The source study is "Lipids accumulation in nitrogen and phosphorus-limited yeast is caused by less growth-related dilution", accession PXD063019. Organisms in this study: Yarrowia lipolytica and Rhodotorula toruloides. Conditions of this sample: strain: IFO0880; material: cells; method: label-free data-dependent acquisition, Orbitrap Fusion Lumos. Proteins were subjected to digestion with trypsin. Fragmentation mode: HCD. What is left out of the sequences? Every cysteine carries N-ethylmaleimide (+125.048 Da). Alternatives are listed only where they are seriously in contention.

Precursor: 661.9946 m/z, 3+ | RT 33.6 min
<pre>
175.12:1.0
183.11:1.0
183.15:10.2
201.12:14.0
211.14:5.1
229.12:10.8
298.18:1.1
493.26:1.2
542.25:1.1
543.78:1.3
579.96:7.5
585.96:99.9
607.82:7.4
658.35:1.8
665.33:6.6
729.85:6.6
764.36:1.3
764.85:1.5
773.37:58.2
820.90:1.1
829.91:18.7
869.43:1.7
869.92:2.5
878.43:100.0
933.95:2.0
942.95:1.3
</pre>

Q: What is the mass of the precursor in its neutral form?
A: It comes to 1982.962 Da, via (m/z − 1.00728) × 3.

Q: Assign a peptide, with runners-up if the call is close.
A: VEPLSEDQTGRNPSEVAR
Assignment confidence: high, 99%
Alternatives: n/a

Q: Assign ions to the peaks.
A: {"y16^2+": 878.43, "y16^3+": 585.96, "y14^2+": 773.37, "y15^2+": 829.91, "a2": 201.12, "b2": 229.12, "internal-PL-CO": 183.15, "y11^2+": 607.82, "y13^2+": 729.85, "y12^2+": 665.33, "internal-PL": 211.14, "b16^2+": 869.92, "y17-H2O^2+": 933.95, "y6": 658.35, "y16-H2O^2+": 869.43, "y14-NH3^2+": 764.85, "y17^2+": 942.95, "y10^2+": 543.78, "y14-H2O^2+": 764.36, "y9^2+": 493.26, "y15-H2O^2+": 820.90, "a3": 298.18, "internal-PLSED": 542.25, "y1": 175.12}